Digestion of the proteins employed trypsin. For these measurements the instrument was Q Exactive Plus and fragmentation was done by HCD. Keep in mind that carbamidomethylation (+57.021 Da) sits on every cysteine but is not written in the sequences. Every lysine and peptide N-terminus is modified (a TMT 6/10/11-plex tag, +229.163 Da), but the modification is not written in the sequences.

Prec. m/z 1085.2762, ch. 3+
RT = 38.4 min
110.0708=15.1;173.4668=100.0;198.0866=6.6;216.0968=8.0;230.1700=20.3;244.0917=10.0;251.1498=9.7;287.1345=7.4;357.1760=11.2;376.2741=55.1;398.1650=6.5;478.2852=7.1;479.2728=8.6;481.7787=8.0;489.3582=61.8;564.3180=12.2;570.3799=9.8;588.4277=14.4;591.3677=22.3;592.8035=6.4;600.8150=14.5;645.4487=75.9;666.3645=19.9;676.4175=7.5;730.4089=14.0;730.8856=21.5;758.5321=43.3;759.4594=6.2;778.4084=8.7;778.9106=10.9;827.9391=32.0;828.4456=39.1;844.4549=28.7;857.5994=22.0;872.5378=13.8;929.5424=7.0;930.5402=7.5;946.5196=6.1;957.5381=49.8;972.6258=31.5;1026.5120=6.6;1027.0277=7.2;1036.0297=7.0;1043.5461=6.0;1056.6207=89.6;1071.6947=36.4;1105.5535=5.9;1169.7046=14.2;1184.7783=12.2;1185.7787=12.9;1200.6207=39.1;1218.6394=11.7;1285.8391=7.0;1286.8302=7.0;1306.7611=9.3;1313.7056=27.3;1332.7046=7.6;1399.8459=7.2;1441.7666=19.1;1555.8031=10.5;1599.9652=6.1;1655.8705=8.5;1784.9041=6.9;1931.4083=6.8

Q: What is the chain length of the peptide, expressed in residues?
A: Residues: 25.

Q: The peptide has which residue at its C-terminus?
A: K, lysine.

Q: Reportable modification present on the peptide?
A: No modifications to list.

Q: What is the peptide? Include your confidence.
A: LNLCNIQDLQNVEANTIVDVLGVIK (99%)

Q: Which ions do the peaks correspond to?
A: 198.0866 -> internal NT-H2O; 216.0968 -> internal NT; 230.1700 -> whole tag; 244.0917 -> internal QD; 287.1345 -> internal ANT; 357.1760 -> internal IQD; 376.2741 -> y1; 489.3582 -> y2; 570.3799 -> b3; 588.4277 -> y3; 645.4487 -> y4; 730.4089 -> b4; 758.5321 -> y5; 844.4549 -> b5; 857.5994 -> y6; 929.5424 -> a6; 930.5402 -> a6 iso1; 957.5381 -> b6; 972.6258 -> y7; 1071.6947 -> y8; 1184.7783 -> y9; 1185.7787 -> y9 iso1; 1200.6207 -> b8; 1313.7056 -> b9; 1441.7666 -> b10; 1555.8031 -> b11

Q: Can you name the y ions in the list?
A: y1, y2, y3, y4, y5, y6, y7, y8 and y9.